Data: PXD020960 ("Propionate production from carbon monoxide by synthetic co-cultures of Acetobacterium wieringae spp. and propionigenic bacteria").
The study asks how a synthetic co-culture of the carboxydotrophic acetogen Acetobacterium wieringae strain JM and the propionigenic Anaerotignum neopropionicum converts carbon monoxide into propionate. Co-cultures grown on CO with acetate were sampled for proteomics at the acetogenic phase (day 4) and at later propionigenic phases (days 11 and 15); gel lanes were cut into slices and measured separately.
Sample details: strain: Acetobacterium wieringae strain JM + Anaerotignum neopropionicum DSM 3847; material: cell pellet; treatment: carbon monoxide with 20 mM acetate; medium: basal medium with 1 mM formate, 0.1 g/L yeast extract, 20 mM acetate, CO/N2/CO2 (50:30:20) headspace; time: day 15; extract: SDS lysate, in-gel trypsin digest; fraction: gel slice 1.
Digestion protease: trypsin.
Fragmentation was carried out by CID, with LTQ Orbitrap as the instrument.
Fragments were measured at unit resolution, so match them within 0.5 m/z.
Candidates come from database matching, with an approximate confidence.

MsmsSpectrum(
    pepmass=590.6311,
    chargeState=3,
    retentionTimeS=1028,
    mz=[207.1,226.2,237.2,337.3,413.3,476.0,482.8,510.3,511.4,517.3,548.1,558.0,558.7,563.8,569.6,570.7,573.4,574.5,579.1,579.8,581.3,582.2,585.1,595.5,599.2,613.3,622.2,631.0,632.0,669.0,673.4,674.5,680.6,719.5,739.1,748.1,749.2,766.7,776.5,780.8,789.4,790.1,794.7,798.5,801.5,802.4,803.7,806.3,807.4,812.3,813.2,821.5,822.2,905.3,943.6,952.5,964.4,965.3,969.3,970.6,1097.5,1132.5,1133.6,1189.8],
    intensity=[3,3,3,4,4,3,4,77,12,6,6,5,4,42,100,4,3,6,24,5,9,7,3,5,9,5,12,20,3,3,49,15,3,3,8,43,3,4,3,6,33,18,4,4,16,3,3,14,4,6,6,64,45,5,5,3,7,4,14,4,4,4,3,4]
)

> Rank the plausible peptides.
KM(ox)GTFPQYKYPHTR
Posterior probability: 99%
Competing matches: none in contention

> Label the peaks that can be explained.
413.3  y3
482.8  y7 2+
510.3  y4
511.4  y4 13C
581.3  b5
595.5  y9 2+
622.2  b10-H2O 2+ or b10-NH3 2+
631.0  b10 2+
669.0  y10 2+
673.4  y5
674.5  y5 13C
719.5  y11 2+
739.1  b12-H2O 2+ or y12-H2O 2+
748.1  y12 2+ or b12 2+
789.4  b13-H2O 2+
798.5  b13 2+
801.5  y6
802.4  y6 13C
806.3  b7
807.4  b7 13C
821.5  y13 2+
964.4  y7
965.3  y7 13C
969.3  b8
1097.5  b9
1189.8  y9

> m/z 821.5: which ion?
At m/z 821.5: y13 2+, corresponding to the last 13 residues (MGTFPQYKYPHTR), charge 2+.

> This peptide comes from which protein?
Aldehyde-alcohol dehydrogenase (adhE, A0A136WFY6, Anaerotignum neopropionicum), residues 776 to 789.

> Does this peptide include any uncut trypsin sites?
2, on the C-terminal side of K1 and K9.

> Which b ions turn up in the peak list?
b5, b7, b8, b9, b10 and b13.